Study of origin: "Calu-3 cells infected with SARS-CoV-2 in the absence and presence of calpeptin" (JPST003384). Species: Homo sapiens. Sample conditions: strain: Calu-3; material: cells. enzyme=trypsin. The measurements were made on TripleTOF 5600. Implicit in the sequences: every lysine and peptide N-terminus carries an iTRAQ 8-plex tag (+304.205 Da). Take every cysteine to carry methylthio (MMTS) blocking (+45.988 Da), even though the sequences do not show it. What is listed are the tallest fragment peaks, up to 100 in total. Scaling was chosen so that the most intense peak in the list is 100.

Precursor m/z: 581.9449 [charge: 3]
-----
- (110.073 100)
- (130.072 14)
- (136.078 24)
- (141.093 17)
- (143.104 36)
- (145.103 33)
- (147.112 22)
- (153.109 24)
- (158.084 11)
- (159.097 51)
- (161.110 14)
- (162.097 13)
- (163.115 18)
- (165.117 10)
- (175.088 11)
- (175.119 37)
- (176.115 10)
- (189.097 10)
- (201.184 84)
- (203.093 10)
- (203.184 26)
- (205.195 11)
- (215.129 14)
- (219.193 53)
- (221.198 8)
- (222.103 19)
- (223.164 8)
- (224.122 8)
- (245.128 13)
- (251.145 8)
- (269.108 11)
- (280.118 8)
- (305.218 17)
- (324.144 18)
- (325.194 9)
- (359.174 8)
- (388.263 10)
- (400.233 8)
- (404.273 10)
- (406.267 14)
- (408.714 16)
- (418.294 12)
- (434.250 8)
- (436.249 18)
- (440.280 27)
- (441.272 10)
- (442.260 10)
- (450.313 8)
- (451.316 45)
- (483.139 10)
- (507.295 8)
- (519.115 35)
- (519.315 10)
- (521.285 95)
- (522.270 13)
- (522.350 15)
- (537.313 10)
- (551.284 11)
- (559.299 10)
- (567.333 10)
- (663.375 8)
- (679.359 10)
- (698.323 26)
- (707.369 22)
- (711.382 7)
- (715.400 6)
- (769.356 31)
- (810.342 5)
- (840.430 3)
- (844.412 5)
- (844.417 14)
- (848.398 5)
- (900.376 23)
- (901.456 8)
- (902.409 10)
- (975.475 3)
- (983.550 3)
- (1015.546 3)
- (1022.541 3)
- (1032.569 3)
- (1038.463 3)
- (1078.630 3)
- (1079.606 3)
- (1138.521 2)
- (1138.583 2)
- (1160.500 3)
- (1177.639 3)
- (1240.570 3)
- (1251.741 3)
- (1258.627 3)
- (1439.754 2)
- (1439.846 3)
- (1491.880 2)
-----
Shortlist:
* TDWHMAFTGMSR	almost certain
Formula: C69[13C]7H114N21[15N]O21S2
Bonds covered: 7 of 11
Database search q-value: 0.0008
From protein: Protein PRRC1 (PRRC1, Q96M27)
Taxon: Homo sapiens
Measured neutral mass: 1742.813 Da
Order not shown by the fragments: F7-S11
Peak assignments:
ion	m/z
y1	175.119
y6	698.323
y7	769.356
b1	406.267
b2	521.285
b3	707.369
b4	844.417
b5	975.475
y2-17	245.128
a3	679.359
H immonium	110.073